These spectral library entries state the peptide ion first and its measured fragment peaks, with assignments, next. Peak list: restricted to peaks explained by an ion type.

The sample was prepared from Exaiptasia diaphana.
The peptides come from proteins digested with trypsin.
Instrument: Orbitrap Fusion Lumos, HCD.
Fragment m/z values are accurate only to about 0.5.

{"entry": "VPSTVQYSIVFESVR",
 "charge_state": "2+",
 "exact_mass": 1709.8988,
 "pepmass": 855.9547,
 "productMz": [120.12,136.03,169.18,175.11,197.14,256.11,284.23,357.22,361.23,367.24,385.26,456.34,466.37,637.37,736.42,737.37,806.68,849.47,936.60,937.55,975.60,976.57,1099.60,1100.65,1227.68,1228.68,1326.74],
 "rel": [60,78,35,33,36,20,26,25,25,58,47,24,19,34,43,22,34,27,77,48,35,25,100,75,91,84,27],
 "ann": ["immonium F","immonium Y","a2","y1","b2","a3","b3","a4","y3","b4-H2O","b4","a5","b5-H2O","y5","y6","y6 isotope","y14^2","y7","y8","y8 isotope","b9","b9 isotope","y9","y9 isotope","y10","y10 isotope","y11"]}
Confidence: very high

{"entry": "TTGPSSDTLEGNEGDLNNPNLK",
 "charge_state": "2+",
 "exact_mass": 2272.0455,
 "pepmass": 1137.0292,
 "productMz": [129.17,147.26,175.24,185.24,242.23,260.27,329.26,374.34,426.28,444.33,453.33,471.40,472.37,567.39,568.44,585.44,586.43,628.37,646.36,699.49,700.38,729.38,795.51,812.53,813.52,832.44,842.48,860.46,909.50,927.52,967.60,971.50,984.62,985.61,989.59,1007.65,1036.30,1113.66,1114.68,1227.67,1228.70,1267.67,1284.70,1285.68,1395.74,1396.73,1413.78,1414.76,1526.84],
 "rel": [13,8,9,11,17,17,8,11,14,22,7,100,17,7,11,38,9,11,9,26,9,7,8,31,11,7,9,7,7,13,8,10,41,15,9,12,9,22,11,14,8,12,61,24,8,9,31,14,9],
 "ann": ["y1-H2O","y1","a2","b2-H2O","b3-H2O","b3 or y2","a4","y3","b5-H2O","b5","y4-H2O","y4","y4 isotope","y5-H2O","y5-NH3","y5","y5 isotope","b7-H2O","b7","y6","y6 isotope","b8-H2O","y7-NH3","y7","y7 isotope","a9","b9-H2O","b9","y8-H2O","y8","y9-NH3","b10-H2O","y9","y9 isotope","b10","y19^2","y20^2","y10","y10 isotope","y11","y11 isotope","y12-NH3","y12","y12 isotope","y13-H2O","y13-NH3","y13","y13 isotope","y14"]}
Confidence: very high

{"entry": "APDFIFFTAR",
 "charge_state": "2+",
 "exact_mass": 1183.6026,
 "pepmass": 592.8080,
 "productMz": [120.15,141.15,157.20,169.12,175.13,229.15,246.20,256.16,284.19,330.25,347.25,403.30,431.29,432.34,494.35,495.35,516.30,544.37,557.47,623.38,641.40,642.52,754.48,755.46,901.53,902.51,1016.57,1017.57],
 "rel": [67,22,8,17,18,9,7,8,27,11,11,24,17,6,29,8,11,7,27,10,100,39,51,29,50,28,61,39],
 "ann": ["immonium F","a2","y1-H2O","b2","y1","y2-NH3","y2","a3","b3","y3-NH3","y3","a4","b4","b4 isotope","y4","y4 isotope","a5","b5","y9^2","y5-H2O","y5","y5 isotope","y6","y6 isotope","y7","y7 isotope","y8","y8 isotope"]}
Confidence: very high